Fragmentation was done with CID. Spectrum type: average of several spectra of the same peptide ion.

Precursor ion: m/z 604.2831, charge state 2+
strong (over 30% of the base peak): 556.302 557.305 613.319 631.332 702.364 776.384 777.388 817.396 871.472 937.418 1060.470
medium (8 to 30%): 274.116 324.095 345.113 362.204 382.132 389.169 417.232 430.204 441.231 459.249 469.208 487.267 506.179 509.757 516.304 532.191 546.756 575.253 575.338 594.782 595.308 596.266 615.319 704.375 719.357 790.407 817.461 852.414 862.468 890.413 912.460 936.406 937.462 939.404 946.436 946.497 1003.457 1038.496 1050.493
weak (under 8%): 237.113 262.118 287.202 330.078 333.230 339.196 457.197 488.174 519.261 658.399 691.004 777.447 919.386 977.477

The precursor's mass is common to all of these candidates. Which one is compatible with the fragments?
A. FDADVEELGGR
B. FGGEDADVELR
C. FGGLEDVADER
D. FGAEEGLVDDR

Selected: B, FGGEDADVELR. Number of matched b and y ions: 2 for A, 10 for B, 4 for C and 2 for D.

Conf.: high, 99%
Labelled peaks: 262.118: b3, 417.232: y3, 488.174: b5-H2O, 506.179: b5, 516.304: y4, 613.319: y5-H2O, 631.332: y5, 702.364: y6, 817.396: y7, 946.436: y8, 1003.457: y9, 1060.470: y10